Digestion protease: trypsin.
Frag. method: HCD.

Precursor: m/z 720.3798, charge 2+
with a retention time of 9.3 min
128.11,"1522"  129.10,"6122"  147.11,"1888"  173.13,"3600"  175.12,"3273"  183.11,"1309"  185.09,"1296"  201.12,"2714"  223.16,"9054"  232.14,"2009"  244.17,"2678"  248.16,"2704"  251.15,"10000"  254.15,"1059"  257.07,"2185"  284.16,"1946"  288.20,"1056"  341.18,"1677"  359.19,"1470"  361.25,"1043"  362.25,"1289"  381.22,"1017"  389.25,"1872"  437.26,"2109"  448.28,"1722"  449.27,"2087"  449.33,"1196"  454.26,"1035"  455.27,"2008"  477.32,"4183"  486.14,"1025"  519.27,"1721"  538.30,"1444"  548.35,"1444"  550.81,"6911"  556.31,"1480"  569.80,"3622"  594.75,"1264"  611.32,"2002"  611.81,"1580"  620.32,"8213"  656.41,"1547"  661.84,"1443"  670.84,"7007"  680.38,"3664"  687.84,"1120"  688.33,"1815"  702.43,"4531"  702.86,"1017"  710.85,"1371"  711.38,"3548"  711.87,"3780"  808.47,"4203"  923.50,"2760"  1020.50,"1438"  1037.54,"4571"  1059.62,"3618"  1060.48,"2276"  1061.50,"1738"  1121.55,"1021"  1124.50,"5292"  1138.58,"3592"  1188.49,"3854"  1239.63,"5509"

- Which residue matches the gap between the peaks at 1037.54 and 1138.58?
  The observed gap, 101.04, agrees with the residue mass of threonine (T), 101.05.

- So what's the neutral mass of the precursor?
  It comes to 1438.745 Da, via (m/z − 1.00728) × 2.

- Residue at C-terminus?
  Arginine, R.

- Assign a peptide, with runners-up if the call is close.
  VTTTNDKQYTLR
Estimated confidence: very high, 99%
Not ruled out: none in contention

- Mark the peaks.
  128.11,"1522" [n/a]  129.10,"6122" [n/a]  147.11,"1888" [n/a]  173.13,"3600" [a(2)]  175.12,"3273" [y(1)]  183.11,"1309" [b(2)-H2O]  185.09,"1296" [n/a]  201.12,"2714" [b(2)]  223.16,"9054" [n/a]  232.14,"2009" [n/a]  244.17,"2678" [n/a]  248.16,"2704" [n/a]  251.15,"10000" [n/a]  254.15,"1059" [n/a]  257.07,"2185" [n/a]  284.16,"1946" [b(3)-H2O]  288.20,"1056" [y(2)]  341.18,"1677" [n/a]  359.19,"1470" [n/a]  361.25,"1043" [n/a]  362.25,"1289" [n/a]  381.22,"1017" [n/a]  389.25,"1872" [y(3)]  437.26,"2109" [n/a]  448.28,"1722" [n/a]  449.27,"2087" [n/a]  449.33,"1196" [n/a]  454.26,"1035" [n/a]  455.27,"2008" [n/a]  477.32,"4183" [n/a]  486.14,"1025" [n/a]  519.27,"1721" [y(8)²⁺]  538.30,"1444" [n/a]  548.35,"1444" [n/a]  550.81,"6911" [n/a]  556.31,"1480" [n/a]  569.80,"3622" [y(9)²⁺]  594.75,"1264" [n/a]  611.32,"2002" [y(10)-H2O²⁺]  611.81,"1580" [y(10)-NH3²⁺]  620.32,"8213" [y(10)²⁺]  656.41,"1547" [n/a]  661.84,"1443" [y(11)-H2O²⁺]  670.84,"7007" [y(11)²⁺]  680.38,"3664" [y(5)]  687.84,"1120" [n/a]  688.33,"1815" [n/a]  702.43,"4531" [n/a]  702.86,"1017" [n/a]  710.85,"1371" [n/a]  711.38,"3548" [prec-H2O²⁺]  711.87,"3780" [prec-NH3²⁺]  808.47,"4203" [y(6)]  923.50,"2760" [y(7)]  1020.50,"1438" [y(8)-NH3]  1037.54,"4571" [y(8)]  1059.62,"3618" [n/a]  1060.48,"2276" [n/a]  1061.50,"1738" [n/a]  1121.55,"1021" [y(9)-NH3]  1124.50,"5292" [n/a]  1138.58,"3592" [y(9)]  1188.49,"3854" [n/a]  1239.63,"5509" [y(10)]

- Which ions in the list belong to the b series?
  b2.

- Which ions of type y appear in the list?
  y1, y2, y3, y5, y6, y7, y8, y9, y10 and y11.